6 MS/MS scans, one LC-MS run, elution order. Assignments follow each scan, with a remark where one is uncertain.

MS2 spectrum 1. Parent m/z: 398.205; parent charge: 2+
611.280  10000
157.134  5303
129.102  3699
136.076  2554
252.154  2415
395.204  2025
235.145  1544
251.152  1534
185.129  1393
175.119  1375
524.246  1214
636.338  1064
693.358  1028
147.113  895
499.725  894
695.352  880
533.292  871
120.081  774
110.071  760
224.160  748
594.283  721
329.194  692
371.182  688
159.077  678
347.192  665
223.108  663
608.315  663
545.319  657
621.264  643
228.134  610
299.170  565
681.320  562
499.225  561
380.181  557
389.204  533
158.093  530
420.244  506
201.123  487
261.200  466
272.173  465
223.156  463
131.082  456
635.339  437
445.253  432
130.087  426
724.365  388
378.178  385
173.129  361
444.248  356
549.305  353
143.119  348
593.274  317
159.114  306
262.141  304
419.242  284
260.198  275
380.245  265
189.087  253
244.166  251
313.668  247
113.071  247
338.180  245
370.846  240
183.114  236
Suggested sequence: ALSEGYR
Reliability: 0.98
Runners-up: none
Source protein: 4Fe-4S ferredoxin-type domain-containing protein (MMP0808, Q6LZ21); Neutral mass: 794.395 Da
Identified fragments:
| m/z | ion |
|---|---|
| 136.076 | Y immonium |
| 157.134 | a(2) |
| 158.093 | y(1)-NH3 |
| 173.129 | int LS-CO |
| 175.119 | y(1) |
| 183.114 | int LS-H2O |
| 185.129 | b(2) |
| 201.123 | int LS |
| 244.166 | a(3) |
| 338.180 | y(2) |
| 378.178 | y(3)-NH3 |
| 395.204 | y(3) |
| 524.246 | y(4) |
| 593.274 | y(5)-H2O |
| 611.280 | y(5) |
| 724.365 | y(6) |

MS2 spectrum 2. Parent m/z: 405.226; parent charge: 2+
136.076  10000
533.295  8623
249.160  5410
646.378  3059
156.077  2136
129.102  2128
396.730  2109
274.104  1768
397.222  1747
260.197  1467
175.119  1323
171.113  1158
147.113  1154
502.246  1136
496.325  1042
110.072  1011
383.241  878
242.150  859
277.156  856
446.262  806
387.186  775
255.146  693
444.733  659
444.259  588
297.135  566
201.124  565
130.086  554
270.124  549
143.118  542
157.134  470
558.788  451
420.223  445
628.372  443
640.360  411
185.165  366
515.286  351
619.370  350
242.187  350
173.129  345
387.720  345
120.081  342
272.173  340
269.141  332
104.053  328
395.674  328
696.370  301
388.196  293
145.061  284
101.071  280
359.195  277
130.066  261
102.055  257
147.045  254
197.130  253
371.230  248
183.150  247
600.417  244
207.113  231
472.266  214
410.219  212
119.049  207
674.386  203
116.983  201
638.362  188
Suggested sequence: YLSGELK
Reliability: 0.85
Runners-up: none
Source protein: UvrABC system protein A (uvrA, Q6LZA0); Neutral mass: 808.437 Da
Identified fragments:
| m/z | ion |
|---|---|
| 102.055 | E immonium |
| 129.102 | y(1)-H2O |
| 130.086 | y(1)-NH3 |
| 136.076 | Y immonium |
| 145.061 | int SG |
| 147.113 | y(1) |
| 173.129 | int LS-CO |
| 201.124 | int LS |
| 242.187 | y(2)-H2O |
| 249.160 | a(2) |
| 260.197 | y(2) |
| 274.104 | int SGE |
| 277.156 | b(2) |
| 371.230 | y(3)-H2O |
| 387.186 | int LSGE |
| 446.262 | y(4) |
| 515.286 | y(5)-H2O |
| 533.295 | y(5) |
| 628.372 | y(6)-H2O |
| 646.378 | y(6) |

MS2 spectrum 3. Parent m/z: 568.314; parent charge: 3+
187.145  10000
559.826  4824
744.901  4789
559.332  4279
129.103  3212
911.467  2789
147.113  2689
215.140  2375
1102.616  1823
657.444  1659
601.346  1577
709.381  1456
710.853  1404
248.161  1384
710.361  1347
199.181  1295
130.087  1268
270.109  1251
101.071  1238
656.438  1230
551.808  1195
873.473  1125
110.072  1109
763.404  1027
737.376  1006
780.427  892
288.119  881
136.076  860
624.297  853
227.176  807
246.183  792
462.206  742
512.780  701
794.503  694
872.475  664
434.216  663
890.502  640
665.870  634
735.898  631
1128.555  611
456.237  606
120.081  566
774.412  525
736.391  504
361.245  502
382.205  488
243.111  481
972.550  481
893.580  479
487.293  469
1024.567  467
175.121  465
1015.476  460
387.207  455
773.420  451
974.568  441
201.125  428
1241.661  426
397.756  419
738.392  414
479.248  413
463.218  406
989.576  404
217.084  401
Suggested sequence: no confident match
Neutral mass: 1701.920 Da

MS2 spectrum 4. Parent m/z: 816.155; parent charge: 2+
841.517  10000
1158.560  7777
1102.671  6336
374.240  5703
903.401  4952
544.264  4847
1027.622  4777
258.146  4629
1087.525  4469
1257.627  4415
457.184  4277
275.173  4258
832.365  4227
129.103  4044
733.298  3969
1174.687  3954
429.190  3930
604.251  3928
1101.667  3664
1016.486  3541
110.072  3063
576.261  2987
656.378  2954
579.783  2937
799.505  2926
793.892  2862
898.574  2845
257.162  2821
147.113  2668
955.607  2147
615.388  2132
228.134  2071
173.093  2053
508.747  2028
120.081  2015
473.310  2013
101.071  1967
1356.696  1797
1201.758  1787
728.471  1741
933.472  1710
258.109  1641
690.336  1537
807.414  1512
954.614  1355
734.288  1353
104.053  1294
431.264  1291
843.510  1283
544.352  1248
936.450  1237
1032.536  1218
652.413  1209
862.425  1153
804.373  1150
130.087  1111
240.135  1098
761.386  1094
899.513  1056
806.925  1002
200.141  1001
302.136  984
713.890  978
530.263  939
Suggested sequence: no reliable match
Neutral mass: 1630.295 Da
Some peaks fit a peptide that may have been co-isolated: GFDHFEVALAAVVQK [z=2] - y(1) 147.113, y(2) 275.173, y(3) 374.240, b(4) 457.184, y(4) 473.310, b(5) 604.251, y(7) 728.471, b(6) 733.298, y(8) 799.505, b(7) 832.365, y(9) 898.574, b(8) 903.401, b(9) 1016.486, b(10) 1087.525, b(11) 1158.560, y(11) 1174.687, b(12) 1257.627, b(13) 1356.696

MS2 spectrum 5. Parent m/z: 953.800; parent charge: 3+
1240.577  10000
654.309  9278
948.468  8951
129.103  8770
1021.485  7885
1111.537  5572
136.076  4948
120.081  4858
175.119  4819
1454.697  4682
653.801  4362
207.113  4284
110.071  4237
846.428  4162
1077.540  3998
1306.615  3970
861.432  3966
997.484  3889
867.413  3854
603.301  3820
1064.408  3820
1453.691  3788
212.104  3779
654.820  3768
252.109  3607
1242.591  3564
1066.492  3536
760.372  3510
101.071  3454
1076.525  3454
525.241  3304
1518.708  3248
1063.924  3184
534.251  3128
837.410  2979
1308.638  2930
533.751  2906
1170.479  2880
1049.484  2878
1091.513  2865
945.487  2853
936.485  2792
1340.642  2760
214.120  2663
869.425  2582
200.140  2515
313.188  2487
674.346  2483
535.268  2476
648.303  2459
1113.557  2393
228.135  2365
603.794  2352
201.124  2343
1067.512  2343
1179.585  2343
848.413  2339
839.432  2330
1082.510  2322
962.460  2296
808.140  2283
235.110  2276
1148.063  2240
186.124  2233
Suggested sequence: QHGWMNIQALQVNVEYSTEEDLVR
Reliability: 0.90
Runners-up: none
Source protein: Gamma-glutamyl:cysteine ligase YbdK (ATP-grasp superfamily) (MMP0437, Q6M035); Neutral mass: 2858.378 Da
Identified fragments:
| m/z | ion |
|---|---|
| 101.071 | a(1) |
| 110.071 | H immonium |
| 136.076 | Y immonium |
| 175.119 | y(1) |
| 313.188 | int IQA |
| 525.241 | b(9)-NH3^2 |
| 533.751 | b(9)^2 |
| 534.251 | b(9)^2 iso1 |
| 654.309 | b(11)^2 |
| 760.372 | y(6) |
| 861.432 | y(7) |
| 867.413 | b(7) |
| 948.468 | y(8) |
| 1049.484 | b(9)-NH3 |
| 1066.492 | b(9) |
| 1111.537 | y(9) |
| 1179.585 | b(10) |
| 1240.577 | y(10) |
| 1453.691 | y(12) |
| 1454.697 | y(12) iso1 |

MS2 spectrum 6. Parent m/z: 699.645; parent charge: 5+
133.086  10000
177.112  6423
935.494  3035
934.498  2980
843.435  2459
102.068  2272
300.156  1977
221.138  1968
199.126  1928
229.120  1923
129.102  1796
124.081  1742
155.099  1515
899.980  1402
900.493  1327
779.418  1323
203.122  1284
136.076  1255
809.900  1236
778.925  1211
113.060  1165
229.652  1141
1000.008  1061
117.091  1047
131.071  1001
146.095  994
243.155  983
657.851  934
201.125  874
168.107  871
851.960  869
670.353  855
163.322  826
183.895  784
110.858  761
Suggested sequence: unidentified
Neutral mass: 3493.189 Da

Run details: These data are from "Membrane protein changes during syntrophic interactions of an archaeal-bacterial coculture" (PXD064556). Species listed for the study: Nitratidesulfovibrio vulgaris str. Hildenborough and Methanococcus maripaludis S2. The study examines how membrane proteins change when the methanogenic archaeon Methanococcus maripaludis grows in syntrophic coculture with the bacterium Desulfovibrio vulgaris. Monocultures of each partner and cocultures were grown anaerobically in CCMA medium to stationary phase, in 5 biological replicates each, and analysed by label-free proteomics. Experimental condition: treatment: monoculture; material: whole cells; medium: CCMA medium, anaerobic, 37 °C; time: stationary phase. The sample was digested using trypsin. Which instrument and fragmentation? Orbitrap Exploris 480 and HCD.